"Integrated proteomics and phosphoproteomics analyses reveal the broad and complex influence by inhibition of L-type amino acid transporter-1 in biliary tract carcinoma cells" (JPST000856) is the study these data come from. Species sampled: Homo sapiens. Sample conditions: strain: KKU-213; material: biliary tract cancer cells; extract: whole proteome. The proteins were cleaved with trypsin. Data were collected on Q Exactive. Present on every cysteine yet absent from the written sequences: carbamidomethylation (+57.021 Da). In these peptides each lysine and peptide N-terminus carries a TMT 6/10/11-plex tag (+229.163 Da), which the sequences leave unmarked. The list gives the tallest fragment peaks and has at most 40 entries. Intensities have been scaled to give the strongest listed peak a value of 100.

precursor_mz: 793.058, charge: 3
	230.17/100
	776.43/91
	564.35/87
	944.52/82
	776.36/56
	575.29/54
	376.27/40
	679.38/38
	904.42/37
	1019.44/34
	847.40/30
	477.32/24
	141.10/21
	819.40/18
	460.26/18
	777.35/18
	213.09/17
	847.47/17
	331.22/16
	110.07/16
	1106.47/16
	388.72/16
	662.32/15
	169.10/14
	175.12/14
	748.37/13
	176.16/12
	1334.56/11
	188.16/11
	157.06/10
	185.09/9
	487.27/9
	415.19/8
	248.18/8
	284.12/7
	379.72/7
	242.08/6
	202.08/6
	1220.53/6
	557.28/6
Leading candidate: TEDSNAGN[Deamidated]SGGNVPAPDSTK (prob. 0.99)
Modified residues: deamidation on N8
Molecular formula: C91[13C]8H159N25[15N]2O40
Share of listed intensity explained: 89%
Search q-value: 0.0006
Protein: Golgin subfamily A member 3 (GOLGA3, Q08378)
Precursor neutral mass: 2376.152 Da
Assignments: 230.17 tag ion | 776.43 y5 | 564.35 y3 | 944.52 y7 | 776.36 b5 | 575.29 b3 | 376.27 y1 | 679.38 y4 | 904.42 b7 | 1019.44 b8 | 847.40 b6 | 477.32 y2 | 141.10 int(PA-CO) | 819.40 a6 | 460.26 b2 | 213.09 int(PD) | 847.47 y6 | 331.22 b1 | 1106.47 b9 | 388.72 y5 2+ | 662.32 b4 | 169.10 int(PA) | 748.37 a5 | 1334.56 b12 | 185.09 int(PD-CO) | 284.12 int(APD) | 379.72 y5-H2O 2+ | 202.08 int(SN) | 1220.53 b11 | 557.28 b3-H2O